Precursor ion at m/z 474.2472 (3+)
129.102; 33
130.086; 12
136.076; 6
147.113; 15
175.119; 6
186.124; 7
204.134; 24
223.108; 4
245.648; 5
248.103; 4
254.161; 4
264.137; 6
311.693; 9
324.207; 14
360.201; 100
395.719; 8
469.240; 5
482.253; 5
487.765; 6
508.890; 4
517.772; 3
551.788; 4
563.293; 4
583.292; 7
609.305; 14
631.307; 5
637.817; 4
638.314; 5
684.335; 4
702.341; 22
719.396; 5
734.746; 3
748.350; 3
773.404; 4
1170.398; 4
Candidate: RPRPPN(+0.98)APSQDGK (prob. 98%)
Mods: deamidation on N6
Backbone bonds with an ion: 7 of 12
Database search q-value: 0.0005
Protein match: Y-box-binding protein 3 (YBX3, P16989)
Order not shown by the fragments: R1-P2, R3-N6, P8-S9
Peak assignments: 147.11 (y1 +K), 204.13 (y2 +G), 631.31 (y6), 702.34 (y7 +A), 254.16 (b2 +RP), 719.40 (b6), 360.20 (b6^2), 395.72 (b7^2 +A), 487.77 (b9^2 +PS), 551.79 (b10^2 +Q), 609.31 (b11^2 +D), 637.82 (b12^2 +G), 129.10 (y1-H2O), 130.09 (y1-NH3), 186.12 (y2-H2O), 684.34 (y7-H2O), 245.65 (b4-NH3^2), 773.40 (b7-NH3), 563.29 (int(PRPPN(+0.98))), 638.31 (b12^2 isotope)

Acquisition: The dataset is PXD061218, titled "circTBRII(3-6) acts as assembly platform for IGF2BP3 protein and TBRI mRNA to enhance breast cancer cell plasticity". The sample was obtained from Homo sapiens. Recorded for this sample: strain: MDA-MB-231; material: cell lysate; extract: RNA pull-down with biotinylated antisense probe, on-bead tryptic digest. Enzyme: trypsin. Fragmentation: HCD; instrument: Orbitrap Exploris 480.